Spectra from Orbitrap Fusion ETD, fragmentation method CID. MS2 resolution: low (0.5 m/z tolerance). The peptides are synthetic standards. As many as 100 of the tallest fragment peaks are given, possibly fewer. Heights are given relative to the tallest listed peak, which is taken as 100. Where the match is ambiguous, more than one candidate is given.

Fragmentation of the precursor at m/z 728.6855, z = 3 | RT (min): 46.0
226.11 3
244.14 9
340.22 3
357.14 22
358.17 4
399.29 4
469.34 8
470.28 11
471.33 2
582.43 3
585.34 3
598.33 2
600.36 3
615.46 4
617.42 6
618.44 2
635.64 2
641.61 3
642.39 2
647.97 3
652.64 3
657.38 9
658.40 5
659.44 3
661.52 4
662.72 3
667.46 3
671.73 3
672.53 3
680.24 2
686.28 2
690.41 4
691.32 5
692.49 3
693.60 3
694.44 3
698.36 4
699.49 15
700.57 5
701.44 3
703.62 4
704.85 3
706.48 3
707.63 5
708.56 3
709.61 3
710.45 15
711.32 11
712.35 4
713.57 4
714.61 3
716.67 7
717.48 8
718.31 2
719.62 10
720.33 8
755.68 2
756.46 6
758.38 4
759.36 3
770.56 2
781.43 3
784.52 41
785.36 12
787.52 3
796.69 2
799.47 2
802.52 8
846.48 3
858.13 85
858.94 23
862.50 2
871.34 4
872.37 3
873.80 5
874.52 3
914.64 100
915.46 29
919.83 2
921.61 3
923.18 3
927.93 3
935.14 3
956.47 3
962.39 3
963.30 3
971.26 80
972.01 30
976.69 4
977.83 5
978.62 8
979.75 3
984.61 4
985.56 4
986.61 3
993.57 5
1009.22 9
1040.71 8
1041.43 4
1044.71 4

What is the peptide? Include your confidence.
NEIIFGLNDGYYGAPFEHK - 99%

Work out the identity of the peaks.
226.11,b2-18
244.14,b2
357.14,b3
358.17,b3 13C
470.28,b4
471.33,b4 13C
617.42,b5
618.44,b5 13C
657.38,y5
658.40,y5 13C
699.49,y12(2+)
710.45,y6-18
784.52,y14(2+)
785.36,y7
787.52,b7
858.13,y15(2+)
914.64,y16(2+)
971.26,y17(2+)

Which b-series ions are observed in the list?
b2, b3, b4, b5 and b7.

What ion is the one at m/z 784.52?
The peak at m/z 784.52 is y14(2+): the last 14 residues (GLNDGYYGAPFEHK), charge 2+.